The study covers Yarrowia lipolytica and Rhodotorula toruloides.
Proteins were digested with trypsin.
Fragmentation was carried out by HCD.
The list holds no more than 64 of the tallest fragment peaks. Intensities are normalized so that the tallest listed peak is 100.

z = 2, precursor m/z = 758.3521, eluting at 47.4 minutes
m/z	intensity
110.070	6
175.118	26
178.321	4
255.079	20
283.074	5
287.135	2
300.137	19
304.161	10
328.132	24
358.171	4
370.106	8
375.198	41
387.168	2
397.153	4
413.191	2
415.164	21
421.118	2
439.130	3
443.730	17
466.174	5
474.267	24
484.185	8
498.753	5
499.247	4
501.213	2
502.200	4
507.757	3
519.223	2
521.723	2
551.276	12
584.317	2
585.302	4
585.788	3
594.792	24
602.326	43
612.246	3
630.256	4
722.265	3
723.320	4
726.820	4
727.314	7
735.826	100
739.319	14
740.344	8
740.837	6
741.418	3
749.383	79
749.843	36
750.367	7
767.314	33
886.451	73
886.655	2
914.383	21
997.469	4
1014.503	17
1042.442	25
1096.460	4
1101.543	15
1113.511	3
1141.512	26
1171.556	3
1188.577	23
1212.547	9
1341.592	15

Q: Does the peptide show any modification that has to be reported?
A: Yes, report N-ethylmaleimide on C1.

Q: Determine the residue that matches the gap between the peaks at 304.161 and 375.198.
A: Between the peaks lies a gap of 71.037, matching alanine (A), for which the residue mass is 71.037.

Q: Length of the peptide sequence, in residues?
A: It has 12 residues.

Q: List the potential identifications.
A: C(nem)VSSQHFQVAER (confidence 0.99)

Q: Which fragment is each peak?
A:
175.118 → y1
304.161 → y2
375.198 → y3
474.267 → y4
602.326 → y5
886.451 → y7
443.730 → y7^2
1014.503 → y8
507.757 → y8^2
1101.543 → y9
551.276 → y9^2
1188.577 → y10
594.792 → y10^2
328.132 → b2
415.164 → b3
502.200 → b4
630.256 → b5
767.314 → b6
914.383 → b7
1042.442 → b8
521.723 → b8^2
1141.512 → b9
1212.547 → b10
1341.592 → b11
287.135 → y2-17
358.171 → y3-17
584.317 → y5-18
585.302 → y5-17
498.753 → y8-18^2
499.247 → y8-17^2
1171.556 → y10-17
585.788 → y10-18^2
397.153 → b3-18
484.185 → b4-18
612.246 → b5-18
300.137 → a2
387.168 → a3
739.319 → a6
1113.511 → a9
749.843 → precursor-17^2
413.191 → int QHF
110.070 → imm(H)